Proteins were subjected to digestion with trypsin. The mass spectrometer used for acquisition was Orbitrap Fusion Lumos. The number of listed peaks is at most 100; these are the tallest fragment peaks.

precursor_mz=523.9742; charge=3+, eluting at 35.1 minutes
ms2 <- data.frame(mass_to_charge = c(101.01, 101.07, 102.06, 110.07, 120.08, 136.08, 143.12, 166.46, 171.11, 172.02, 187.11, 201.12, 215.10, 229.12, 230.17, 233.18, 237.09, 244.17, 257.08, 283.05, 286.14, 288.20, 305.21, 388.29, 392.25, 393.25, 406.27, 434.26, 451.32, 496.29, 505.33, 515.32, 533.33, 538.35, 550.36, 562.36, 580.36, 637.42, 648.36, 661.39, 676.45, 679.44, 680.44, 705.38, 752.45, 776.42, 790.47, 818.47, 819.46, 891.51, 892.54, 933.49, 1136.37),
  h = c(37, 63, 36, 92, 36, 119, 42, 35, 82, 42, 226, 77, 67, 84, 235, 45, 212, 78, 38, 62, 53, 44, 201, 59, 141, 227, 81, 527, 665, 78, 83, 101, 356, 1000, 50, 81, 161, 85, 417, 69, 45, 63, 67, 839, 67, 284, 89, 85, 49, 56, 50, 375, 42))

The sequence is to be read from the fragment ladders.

Precursor at m/z 523.9742 and 3+, hence neutral mass 1568.901 Da.

We read the y series from the C-terminus, starting from water plus a proton (19.018):
y1 451.32: +432.30 = K(+304.21)
y2 538.35: +87.03 = S
y3 637.42: +99.07 = V
y4 752.45: +115.03 = D
Remaining mass between the last y ion and MH+: 817.46 = a gap of unknown composition

Here is the b series, read from the N-terminus and starting from a proton (1.007):
b1 434.26: +433.25 = E with the terminal +304.21
b2 533.33: +99.07 = V
b3 648.36: +115.03 = D
b4 705.38: +57.02 = G
b5 818.47: +113.09 = L/I
b6 933.49: +115.02 = D
Between the last b ion and the whole peptide (MH+ - H2O): 618.41 = a gap of unknown composition

Peptide match [TMTpro]-EVDGLDVSK[TMTpro]; calc. mass 1568.891 Da. The ladders do not distinguish L from I.

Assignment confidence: 0.99
Peak annotations:
y1 +K[TMTpro]	451.32
y2 +S	538.35
y3 +V	637.42
y4 +D	752.45
b1 +[TMTpro]-E	434.26
b2 +V	533.33
b3 +D	648.36
b4 +G	705.38
b5 +L	818.47
b6 +D	933.49
b2-H2O	515.32
a1	406.27
a2	505.33
a5	790.47
internal-GL-CO	143.12
internal-GL	171.11
internal-VS	187.11
internal-LD-CO	201.12
internal-VD	215.10
internal-LD	229.12
E immonium	102.06
whole tag	305.21